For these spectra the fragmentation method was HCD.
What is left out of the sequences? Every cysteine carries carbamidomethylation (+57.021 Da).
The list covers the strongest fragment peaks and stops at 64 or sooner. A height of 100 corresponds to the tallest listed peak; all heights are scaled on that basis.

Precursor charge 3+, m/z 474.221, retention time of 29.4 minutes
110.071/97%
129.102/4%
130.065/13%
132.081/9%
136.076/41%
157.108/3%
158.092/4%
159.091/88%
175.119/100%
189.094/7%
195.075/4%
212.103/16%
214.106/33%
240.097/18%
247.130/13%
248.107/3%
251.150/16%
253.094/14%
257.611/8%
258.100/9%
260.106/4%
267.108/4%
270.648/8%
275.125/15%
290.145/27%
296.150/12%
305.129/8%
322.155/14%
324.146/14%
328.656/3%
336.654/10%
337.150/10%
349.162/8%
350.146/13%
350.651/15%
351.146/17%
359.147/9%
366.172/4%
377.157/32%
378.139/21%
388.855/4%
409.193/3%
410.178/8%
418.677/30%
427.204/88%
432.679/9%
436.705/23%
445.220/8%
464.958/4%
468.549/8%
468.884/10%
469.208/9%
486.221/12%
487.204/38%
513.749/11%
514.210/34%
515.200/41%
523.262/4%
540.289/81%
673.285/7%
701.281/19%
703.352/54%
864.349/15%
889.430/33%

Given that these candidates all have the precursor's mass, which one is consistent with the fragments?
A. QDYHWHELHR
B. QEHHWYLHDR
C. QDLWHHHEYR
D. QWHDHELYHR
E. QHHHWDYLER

B

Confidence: 99%
Fragment annotation: y(1) (175.119), Imm-H (110.071), y(3) (427.204), Imm-W (159.091), y(4) (540.289), y(5) (703.352), Imm-Y (136.076), b(4)-NH3 (515.200), b(4)-H2O (514.210), y(3)++ (214.106), y(6) (889.430), b(3)-H2O (377.157), y(2) (290.145), y(6)-NH3++ (436.705), b(3)-NH3 (378.139), b(5)-NH3 (701.281), b(2)-H2O (240.097), b(5)-NH3++ (351.146), LH internal (251.150), HH internal (275.125), b(5)-H2O++ (350.651), b(6)-NH3 (864.349), HD internal (253.094), HW internal (324.146), HH-CO internal (247.130), HW-CO internal (296.150), y(7)++ (513.749), parent-NH3+++ isotope (468.884), b(6)-NH3++ (432.679), y(3)-NH3 (410.178), parent-NH3+++ (468.549), b(4)-H2O++ (257.611), y(6)++ (445.220), y(4)++ (270.648), y(4)-NH3 (523.262), EH internal (267.108), y(1)-NH3 (158.092), y(3)-H2O (409.193), y(1)-H2O (157.108)